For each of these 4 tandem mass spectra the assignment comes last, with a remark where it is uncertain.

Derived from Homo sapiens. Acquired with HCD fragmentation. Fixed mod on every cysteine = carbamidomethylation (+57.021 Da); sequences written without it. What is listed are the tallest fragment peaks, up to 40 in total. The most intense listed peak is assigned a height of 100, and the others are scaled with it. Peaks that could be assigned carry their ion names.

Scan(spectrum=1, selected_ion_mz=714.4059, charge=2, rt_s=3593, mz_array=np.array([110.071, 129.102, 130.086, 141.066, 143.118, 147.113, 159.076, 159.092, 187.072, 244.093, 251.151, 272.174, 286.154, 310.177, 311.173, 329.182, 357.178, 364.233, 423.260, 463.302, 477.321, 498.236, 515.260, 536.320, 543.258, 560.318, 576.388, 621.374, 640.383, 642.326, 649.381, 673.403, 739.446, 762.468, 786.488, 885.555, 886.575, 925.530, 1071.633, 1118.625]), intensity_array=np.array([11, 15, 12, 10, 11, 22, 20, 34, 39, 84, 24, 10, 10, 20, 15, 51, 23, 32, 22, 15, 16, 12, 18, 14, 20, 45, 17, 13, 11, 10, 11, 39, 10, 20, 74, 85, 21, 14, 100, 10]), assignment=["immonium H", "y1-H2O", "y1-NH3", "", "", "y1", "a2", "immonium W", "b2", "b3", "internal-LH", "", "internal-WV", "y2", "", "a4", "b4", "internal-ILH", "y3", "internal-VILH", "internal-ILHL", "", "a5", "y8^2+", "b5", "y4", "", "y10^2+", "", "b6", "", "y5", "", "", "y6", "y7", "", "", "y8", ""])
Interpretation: GEGLWVILHLYK (prob. 0.99)
Matched intensity: 83%
Observed mass: 1426.797 Da
Stretches of unproven order: G1-E2

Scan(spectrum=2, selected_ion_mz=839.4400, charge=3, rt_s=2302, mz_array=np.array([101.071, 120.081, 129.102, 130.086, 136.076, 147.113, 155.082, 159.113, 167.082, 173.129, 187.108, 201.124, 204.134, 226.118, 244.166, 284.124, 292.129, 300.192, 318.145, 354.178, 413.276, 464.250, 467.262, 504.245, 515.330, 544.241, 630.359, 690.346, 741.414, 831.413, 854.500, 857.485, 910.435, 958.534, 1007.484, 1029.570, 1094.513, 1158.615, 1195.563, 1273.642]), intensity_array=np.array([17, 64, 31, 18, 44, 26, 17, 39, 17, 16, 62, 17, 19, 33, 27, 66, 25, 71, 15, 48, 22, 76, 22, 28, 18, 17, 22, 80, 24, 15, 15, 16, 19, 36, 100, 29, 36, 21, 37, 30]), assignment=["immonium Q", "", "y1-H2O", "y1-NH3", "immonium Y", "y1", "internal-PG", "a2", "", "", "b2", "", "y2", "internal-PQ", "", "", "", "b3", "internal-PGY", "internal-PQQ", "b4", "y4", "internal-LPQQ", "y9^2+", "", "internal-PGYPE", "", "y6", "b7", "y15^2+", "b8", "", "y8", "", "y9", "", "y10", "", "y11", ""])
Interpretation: SVLLAQELPQQLTSPGYPEPYGK selected as M+1 (prob. 0.90)
Matched intensity: 70%
Observed mass: 2515.298 Da (M+1 peak)
Stretches of unproven order: S1-V2, A5-E7, P9-L12, G16-Y17, P18-E19, P20-Y21

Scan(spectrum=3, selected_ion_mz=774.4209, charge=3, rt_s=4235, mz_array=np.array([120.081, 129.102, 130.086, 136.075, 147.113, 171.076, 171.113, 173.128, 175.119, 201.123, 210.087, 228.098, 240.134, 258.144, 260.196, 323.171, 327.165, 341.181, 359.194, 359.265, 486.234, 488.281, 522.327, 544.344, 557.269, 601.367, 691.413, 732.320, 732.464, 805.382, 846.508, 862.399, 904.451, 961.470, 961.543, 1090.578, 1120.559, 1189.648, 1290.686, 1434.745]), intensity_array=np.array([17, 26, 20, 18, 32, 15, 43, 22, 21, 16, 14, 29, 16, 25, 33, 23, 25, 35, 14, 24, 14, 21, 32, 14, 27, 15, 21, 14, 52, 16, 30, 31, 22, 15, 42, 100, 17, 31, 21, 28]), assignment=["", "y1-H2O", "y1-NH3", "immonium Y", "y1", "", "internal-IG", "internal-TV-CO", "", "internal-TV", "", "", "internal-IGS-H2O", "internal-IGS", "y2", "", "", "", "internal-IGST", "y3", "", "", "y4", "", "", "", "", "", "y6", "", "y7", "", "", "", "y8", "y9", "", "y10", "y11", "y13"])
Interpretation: [Carbamyl]-M[Oxidation]VSRIKIGSTVEDNPLYVLK (prob. 0.99)
Matched intensity: 61%
Observed mass: 2320.241 Da
Stretches of unproven order: M1-I7, G8-S9, P15-L16

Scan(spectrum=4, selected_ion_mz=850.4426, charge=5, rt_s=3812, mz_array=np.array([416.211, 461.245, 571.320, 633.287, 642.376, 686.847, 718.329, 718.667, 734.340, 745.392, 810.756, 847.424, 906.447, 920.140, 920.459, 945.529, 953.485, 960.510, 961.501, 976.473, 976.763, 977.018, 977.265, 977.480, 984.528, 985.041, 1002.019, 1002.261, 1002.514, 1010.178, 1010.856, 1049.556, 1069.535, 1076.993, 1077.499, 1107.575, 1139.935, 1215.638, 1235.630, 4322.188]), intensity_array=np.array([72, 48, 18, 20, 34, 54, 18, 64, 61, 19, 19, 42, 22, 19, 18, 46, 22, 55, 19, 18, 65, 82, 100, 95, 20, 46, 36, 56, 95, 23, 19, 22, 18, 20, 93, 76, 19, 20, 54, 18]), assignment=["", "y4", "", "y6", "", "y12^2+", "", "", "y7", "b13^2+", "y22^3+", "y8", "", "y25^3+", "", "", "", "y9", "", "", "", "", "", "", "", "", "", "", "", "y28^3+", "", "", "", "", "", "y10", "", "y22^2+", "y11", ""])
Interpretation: LETPDFQLFKNGVAQEPVHLDSPAIKHQFLLTGDTQGR selected as M+1 (prob. 0.75); or LETPDFQLFKN[Deamidated]GVAQEPVHLDSPAIKHQFLLTGDTQGR (prob. 0.10); or LETPDFQLFKNGVAQ[Deamidated]EPVHLDSPAIKHQFLLTGDTQGR (prob. 0.05)
Observed mass: 4247.177 Da (M+1 peak)